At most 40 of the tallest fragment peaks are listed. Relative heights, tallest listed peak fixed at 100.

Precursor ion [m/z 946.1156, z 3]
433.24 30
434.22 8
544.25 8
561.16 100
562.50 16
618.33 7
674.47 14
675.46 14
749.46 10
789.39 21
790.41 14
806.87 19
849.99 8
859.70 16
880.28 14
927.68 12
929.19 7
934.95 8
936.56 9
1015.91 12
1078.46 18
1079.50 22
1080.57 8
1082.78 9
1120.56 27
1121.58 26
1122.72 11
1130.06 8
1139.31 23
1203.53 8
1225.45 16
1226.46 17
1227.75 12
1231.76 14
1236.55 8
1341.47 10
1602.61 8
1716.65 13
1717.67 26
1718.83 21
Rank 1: [TMT6plex]-VDQC[Carbamidomethyl]NTMFDFNDPSFDIQGK[TMT6plex] - 99%
Precursor mass error: +0.0 ppm; Explained intensity: 51%; Cleavages seen: 9 of 19; Organism: Saccharomyces cerevisiae; Stretches of unproven order: V1-M7, D9-N11, P13-S14, G19-K20
Fragment annotation:
433.24 y2
561.16 y3
674.47 y4
789.39 y5
936.56 y6
1120.56 y8
618.33 y9^2+
806.87 y12^2+
880.28 y13^2+
1078.46 b7
1225.45 b8
1716.65 b12
849.99 b12-H2O^2+
1015.91 b15-H2O^2+ or b15-NH3^2+
434.22 y2 isotope
790.41 y5 isotope

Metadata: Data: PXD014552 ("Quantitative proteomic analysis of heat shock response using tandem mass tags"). Taxonomy: Saccharomyces cerevisiae. Yeast proteome changes during the heat shock response were quantified with TMT 2-plex labelling to assess the precision of peptide-level quantitation using multinotch MS3. Each labelled mix combines two conditions, was fractionated by basic-pH reversed-phase chromatography, and was analysed as a series of fractions; three such experiments were run. Sample details: run type: fraction series; method: TMT 2-plex, multinotch SPS-MS3, Orbitrap Fusion; fraction: super-fraction 2. Low-resolution MS/MS; allow 0.5 m/z on fragment masses.